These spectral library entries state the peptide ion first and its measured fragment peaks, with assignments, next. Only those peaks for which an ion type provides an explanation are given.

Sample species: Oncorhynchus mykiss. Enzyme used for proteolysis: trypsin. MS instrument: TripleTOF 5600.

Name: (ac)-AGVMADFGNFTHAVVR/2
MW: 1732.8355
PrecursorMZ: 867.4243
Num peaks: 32
242.150 58 a3
270.148 93 b3
274.186 9 y2
288.138 5 internal GVM
308.172 4 internal HAV
310.151 4 internal THA
318.113 13 internal MAD
359.176 3 internal GVMA
373.257 9 y3
401.187 34 b4
409.217 4 internal THAV
444.294 17 y4
564.326 4 y5-NH3
581.349 24 y5
587.245 6 b6
682.404 29 y6
732.866 9 y13++
829.475 22 y7
858.427 4 parent-H2O++
943.515 15 y8
983.510 8 y9-NH3
1000.525 100 y9
1130.575 6 y10-NH3
1147.608 10 y10
1245.606 9 y11-NH3
1262.621 77 y11
1315.668 4 y12-H2O
1316.634 12 y12-NH3
1333.658 100 y12
1361.573 4 b13
1446.676 5 y13-H2O
1464.703 86 y13
Posterior probability: 99%

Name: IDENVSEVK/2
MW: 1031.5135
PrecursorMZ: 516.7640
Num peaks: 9
229.122 15 b2
462.251 35 y4
561.321 23 y5
675.366 23 y6
786.388 11 y7-H2O
804.394 46 y7
901.409 8 y8-H2O
902.403 11 y8-NH3
919.436 100 y8
Posterior probability: 99%

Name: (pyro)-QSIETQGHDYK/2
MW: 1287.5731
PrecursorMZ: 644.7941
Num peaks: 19
231.095 6 internal ET
253.092 6 internal HD
284.164 15 a3
294.145 18 b3-H2O
310.175 60 y2
312.161 38 b3
323.145 12 internal QGH
480.223 12 y8-H2O++
562.259 12 y4
619.286 60 y5
635.794 28 parent-H2O++
727.327 16 b7
747.341 29 y6
848.381 100 y7
959.422 19 y8-H2O
977.418 38 y8
979.400 35 b9
1160.525 3 y10-NH3
1288.581 82 parent
Posterior probability: 99%

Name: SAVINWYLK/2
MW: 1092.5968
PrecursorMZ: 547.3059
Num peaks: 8
258.144 27 b3
423.255 10 y3
468.263 10 y7++
609.333 14 y4
723.384 60 y5
836.465 100 y6
935.533 58 y7
947.507 8 b8
Posterior probability: 99%